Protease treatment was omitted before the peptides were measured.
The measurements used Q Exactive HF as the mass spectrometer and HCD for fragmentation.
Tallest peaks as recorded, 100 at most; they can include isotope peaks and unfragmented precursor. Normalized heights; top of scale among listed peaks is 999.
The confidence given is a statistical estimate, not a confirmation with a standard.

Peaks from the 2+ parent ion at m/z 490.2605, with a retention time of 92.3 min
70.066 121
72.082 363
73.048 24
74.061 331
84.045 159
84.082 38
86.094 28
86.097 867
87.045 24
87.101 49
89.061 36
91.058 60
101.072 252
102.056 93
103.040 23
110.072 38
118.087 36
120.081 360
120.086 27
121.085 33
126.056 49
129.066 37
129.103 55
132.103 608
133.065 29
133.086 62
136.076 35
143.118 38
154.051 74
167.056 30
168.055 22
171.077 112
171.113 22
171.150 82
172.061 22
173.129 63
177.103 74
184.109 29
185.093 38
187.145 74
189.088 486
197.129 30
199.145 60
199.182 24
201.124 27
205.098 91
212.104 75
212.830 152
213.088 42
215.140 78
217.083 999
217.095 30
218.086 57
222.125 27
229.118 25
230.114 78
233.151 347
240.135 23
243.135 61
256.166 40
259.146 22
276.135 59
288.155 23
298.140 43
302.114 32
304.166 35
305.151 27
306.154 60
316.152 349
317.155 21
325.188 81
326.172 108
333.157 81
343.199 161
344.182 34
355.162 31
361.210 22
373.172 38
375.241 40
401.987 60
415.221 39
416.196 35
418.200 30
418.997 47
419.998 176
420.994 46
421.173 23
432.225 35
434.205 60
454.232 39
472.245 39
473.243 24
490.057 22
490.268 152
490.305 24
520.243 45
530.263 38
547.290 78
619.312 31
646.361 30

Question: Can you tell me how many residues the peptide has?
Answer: It has 9 residues.

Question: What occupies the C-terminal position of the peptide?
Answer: Leucine or isoleucine (L/I)

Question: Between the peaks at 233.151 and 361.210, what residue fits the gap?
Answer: The match is glutamine (Q): gap 128.059, residue mass 128.059.

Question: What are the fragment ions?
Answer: 132.103 y1 +L | 233.151 y2 +T | 361.210 y3 +Q | 217.083 b2 +SE | 316.152 b3 +V | 415.221 b4 +V | 472.245 b5 +G | 619.312 b6 +F | 215.140 y2-H2O | 343.199 y3-H2O | 344.182 y3-NH3 | 490.268 y4-H2O | 547.290 y5-H2O | 646.361 y6-H2O | 298.140 b3-H2O | 454.232 b5-H2O | 189.088 a2 | 288.155 a3 | 171.150 int(VV-CO) | 177.103 int(GF-CO) | 199.145 int(VV) | 201.124 int(EV-CO) | 205.098 int(GF) | 212.104 int(QT-H2O) | 229.118 int(EV) | 230.114 int(QT) | 256.166 int(VVG) | 276.135 int(FQ) | 304.166 int(VGF) | 333.157 int(GFQ) | 432.225 int(VGFQ) | 434.205 int(GFQT) | 72.082 immonium V | 74.061 immonium T | 84.045 immonium E-H2O | 86.097 immonium L/I | 101.072 immonium Q | 102.056 immonium E | 120.081 immonium F | 87.101 immonium L/I isotope | 121.085 immonium F isotope | 218.086 b2 isotope | 317.155 b3 isotope

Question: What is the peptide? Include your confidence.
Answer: SEVVGFQTL
Posterior probability: 0.99